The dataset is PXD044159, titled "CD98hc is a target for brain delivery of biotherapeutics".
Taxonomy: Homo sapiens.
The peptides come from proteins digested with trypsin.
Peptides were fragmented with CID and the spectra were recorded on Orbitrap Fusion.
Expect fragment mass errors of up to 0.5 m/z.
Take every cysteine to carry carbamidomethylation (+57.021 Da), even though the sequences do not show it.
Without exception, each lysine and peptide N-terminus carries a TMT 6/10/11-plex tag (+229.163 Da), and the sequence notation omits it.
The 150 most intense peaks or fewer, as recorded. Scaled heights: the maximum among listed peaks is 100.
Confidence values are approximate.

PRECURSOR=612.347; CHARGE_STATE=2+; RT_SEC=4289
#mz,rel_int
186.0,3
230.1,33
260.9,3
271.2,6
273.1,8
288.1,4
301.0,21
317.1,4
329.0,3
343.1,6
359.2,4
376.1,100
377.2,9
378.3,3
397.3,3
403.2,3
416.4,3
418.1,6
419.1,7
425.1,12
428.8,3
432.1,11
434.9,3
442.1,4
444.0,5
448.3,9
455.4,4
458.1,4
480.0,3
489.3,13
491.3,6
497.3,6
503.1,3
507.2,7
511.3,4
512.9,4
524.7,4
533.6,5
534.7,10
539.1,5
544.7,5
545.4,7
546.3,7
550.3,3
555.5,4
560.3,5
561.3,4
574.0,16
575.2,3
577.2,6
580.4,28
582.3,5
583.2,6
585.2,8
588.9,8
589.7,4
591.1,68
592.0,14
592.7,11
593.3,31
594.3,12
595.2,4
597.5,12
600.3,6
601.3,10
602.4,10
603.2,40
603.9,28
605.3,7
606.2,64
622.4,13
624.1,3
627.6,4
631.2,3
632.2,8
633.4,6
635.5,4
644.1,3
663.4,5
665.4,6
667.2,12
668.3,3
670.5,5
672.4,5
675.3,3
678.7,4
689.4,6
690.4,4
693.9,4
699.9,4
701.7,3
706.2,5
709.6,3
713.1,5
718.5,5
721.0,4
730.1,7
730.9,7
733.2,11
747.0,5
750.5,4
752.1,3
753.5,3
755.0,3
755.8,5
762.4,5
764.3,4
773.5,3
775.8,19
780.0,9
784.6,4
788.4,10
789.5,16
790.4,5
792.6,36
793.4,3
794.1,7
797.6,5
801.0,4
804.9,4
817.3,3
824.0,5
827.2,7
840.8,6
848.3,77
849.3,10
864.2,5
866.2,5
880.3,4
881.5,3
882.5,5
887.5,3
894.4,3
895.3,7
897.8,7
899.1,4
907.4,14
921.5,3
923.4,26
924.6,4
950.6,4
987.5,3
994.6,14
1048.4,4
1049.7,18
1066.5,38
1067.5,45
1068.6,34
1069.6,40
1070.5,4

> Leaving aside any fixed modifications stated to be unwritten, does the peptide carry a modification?
None.

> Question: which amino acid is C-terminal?
The residue is lysine (K).

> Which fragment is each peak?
{"376.1": "y1 +K", "491.3": "y2 +D", "622.4": "y3 +M", "792.6": "y5 +GI", "923.4": "y6 +M", "301.0": "b1 +A", "432.1": "b2 +M", "489.3": "b3 +G", "733.2": "b5 +IM", "848.3": "b6 +D", "273.1": "a1", "603.2": "p-H2O++", "377.2": "y1 13C", "849.3": "b6 13C"}

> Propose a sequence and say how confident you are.
AMGIMDK - near certain

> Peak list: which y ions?
y1, y2, y3, y5 and y6.